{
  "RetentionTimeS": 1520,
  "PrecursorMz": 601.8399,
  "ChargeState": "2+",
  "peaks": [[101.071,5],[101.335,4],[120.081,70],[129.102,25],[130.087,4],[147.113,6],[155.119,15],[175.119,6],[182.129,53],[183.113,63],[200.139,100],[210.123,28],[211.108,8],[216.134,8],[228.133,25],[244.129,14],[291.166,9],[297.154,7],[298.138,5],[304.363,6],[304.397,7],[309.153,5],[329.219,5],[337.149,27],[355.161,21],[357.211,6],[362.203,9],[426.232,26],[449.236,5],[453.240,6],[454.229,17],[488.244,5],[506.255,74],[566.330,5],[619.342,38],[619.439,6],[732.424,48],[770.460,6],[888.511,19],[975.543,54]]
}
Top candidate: QVSGVLIGSAGSK (99%)
Calculated monoisotopic mass: 1201.6667 Da | Share of listed intensity explained: 65% | Bonds covered: 9 of 12 | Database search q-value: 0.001 | Precursor neutral mass: 1201.665 Da | Order not fixed by the main ion series: Q1-V2, G4-V5, G11-S12
Peak labels: 101.071 = a1, 129.102 = y1-H2O, 130.087 = y1-NH3, 147.113 = y1, 200.139 = a2, 210.123 = b2-H2O, 211.108 = b2-NH3, 216.134 = y2-H2O, 228.133 = b2, 244.129 = internal-VSG, 291.166 = y3, 297.154 = b3-H2O, 298.138 = b3-NH3, 355.161 = b4-NH3, 357.211 = internal-SGVL, 362.203 = y4, 449.236 = y5, 453.240 = b5-H2O, 454.229 = b5-NH3, 488.244 = y6-H2O, 506.255 = y6, 566.330 = b6-H2O, 619.342 = y7, 732.424 = y8, 888.511 = y10, 975.543 = y11

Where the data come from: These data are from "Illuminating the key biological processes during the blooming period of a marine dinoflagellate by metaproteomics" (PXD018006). The sample comes from Prorocentrum donghaiense. Sample details: material: cells (field phytoplankton); setting: coastal sea, dinoflagellate bloom area; extract: tryptic peptides, high-pH reversed-phase fraction. The protein sample was treated with trypsin for digestion. Acquisition: HCD on Q Exactive HF.